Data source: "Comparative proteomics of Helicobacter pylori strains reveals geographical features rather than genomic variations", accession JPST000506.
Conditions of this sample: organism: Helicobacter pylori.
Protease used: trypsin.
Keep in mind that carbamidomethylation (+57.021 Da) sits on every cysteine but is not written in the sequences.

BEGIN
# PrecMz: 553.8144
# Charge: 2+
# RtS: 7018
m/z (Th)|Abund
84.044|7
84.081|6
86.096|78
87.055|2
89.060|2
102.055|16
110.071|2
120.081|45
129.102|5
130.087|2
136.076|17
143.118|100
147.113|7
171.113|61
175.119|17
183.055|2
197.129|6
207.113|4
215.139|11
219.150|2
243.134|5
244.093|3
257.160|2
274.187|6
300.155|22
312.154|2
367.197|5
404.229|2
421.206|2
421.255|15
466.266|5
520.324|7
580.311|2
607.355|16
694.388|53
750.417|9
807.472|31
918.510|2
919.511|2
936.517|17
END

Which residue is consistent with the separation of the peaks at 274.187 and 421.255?
A difference of 147.068 is observed; it matches phenylalanine (F), residue mass 147.068.

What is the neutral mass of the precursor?
1105.614 Da, obtained as 2 × (m/z − 1.00728).

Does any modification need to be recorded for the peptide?
None to report.

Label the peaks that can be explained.
  175.119 y1 +R
  274.187 y2 +V
  421.255 y3 +F
  520.324 y4 +V
  607.355 y5 +S
  694.388 y6 +S
  807.472 y7 +L
  936.517 y8 +E
  171.113 b2 +GL
  300.155 b3 +E
  257.160 y2-NH3
  404.229 y3-NH3
  918.510 y8-H2O
  143.118 a2
  215.139 internal-LE-CO
  243.134 internal-LE
  421.206 internal-SSVF
  84.044 immonium E-H2O
  86.096 immonium L/I
  102.055 immonium E
  120.081 immonium F
  919.511 y8-H2O isotope

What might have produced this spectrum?
GLELSSVFVR, almost certain

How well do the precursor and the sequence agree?
That is an error of +1.0 ppm, since the calculated m/z is 553.8139.

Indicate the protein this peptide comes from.
4-hydroxy-tetrahydrodipicolinate reductase (dapB, Q9ZLW6, Helicobacter pylori), residues 26 to 35.